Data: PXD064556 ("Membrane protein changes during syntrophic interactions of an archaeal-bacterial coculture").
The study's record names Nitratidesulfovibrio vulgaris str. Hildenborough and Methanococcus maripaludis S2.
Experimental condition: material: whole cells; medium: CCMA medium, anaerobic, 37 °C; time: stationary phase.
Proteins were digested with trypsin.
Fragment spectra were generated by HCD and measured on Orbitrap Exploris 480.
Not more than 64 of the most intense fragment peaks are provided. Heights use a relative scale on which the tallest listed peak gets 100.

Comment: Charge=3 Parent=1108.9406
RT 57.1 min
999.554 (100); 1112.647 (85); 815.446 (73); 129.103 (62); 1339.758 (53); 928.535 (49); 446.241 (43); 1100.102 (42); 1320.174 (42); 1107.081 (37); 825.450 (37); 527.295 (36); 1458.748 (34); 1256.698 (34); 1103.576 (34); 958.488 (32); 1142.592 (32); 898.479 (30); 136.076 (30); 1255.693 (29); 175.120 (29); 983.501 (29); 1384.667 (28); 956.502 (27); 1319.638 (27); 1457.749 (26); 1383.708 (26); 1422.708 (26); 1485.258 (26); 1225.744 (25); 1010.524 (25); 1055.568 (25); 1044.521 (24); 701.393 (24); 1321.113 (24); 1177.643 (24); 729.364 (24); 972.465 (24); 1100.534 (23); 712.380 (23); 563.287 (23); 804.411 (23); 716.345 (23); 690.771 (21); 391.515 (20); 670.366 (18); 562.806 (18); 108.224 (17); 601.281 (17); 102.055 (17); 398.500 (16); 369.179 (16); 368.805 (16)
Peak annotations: Imm-E = 102.06, y1 = 175.12, y4 = 446.24, b5 = 527.30, b11-H2O 2+ = 562.81, b11-NH3 2+ = 563.29, y7 = 701.39, b7 = 712.38, b14 2+ = 729.36, y8 = 815.45, b8 = 825.45, y9 = 928.54, b9 = 956.50, y19-NH3 2+ = 983.50, y10 = 999.55, b21 2+ = 1107.08, y11 = 1112.65, b11 = 1142.59, y12 = 1225.74, b12 = 1255.69, b12 M+1 = 1256.70, y13 = 1339.76, b27 2+ = 1383.71, b14 = 1457.75, b14 M+1 = 1458.75
Proposed sequence: RADAIGQIMSVISDIADQTNLLALNAAIEAAR
Confidence: 90%
PTMs: none
Formula: C141H242N42O48S
Theoretical neutral mass: 3323.7507 Da
Precursor error: +14.8 ppm
Explained intensity: 56%
Bond coverage: 17 of 31
Species: Nitratidesulfovibrio vulgaris
Precursor neutral mass: 3323.800 Da
Order not shown by the fragments: R1-I5, G6-Q7, S10-V11, S13-D14, I15-T19, E29-A31